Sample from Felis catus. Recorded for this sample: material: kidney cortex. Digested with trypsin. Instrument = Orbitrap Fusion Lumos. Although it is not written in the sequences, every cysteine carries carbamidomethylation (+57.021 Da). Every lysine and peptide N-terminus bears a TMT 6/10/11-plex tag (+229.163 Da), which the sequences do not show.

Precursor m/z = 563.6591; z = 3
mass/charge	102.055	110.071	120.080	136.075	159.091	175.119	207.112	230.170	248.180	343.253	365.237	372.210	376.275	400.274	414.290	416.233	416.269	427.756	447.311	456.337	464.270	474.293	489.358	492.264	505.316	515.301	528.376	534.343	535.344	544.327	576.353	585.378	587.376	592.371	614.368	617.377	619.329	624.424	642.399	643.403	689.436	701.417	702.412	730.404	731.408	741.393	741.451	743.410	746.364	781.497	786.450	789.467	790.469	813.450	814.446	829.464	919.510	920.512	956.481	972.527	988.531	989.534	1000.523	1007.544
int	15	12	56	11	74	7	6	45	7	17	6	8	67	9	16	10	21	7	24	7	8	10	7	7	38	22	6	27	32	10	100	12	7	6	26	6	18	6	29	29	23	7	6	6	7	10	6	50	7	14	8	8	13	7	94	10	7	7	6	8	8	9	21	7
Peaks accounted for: y1 376.275, y2 505.316, y3 576.353, y4 689.436, b2 416.233, b3 515.301, b4 614.368, b5 743.410, b6 814.446, b7 1000.523, a6 786.450, a7 972.527, Imm-E 102.055, Imm-W 159.091, cleaved tag 230.170
Ranking:
- ADVVEAWIAEK, confident, 99%
Mass error: +0.2 ppm; Bonds covered: 9 of 10; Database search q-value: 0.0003; Protein: Spectrin alpha, erythrocytic 1 (SPTA1, A0ABI7X200); Location: 1954-1964; Species: Felis catus; Order not shown by the fragments: A1-D2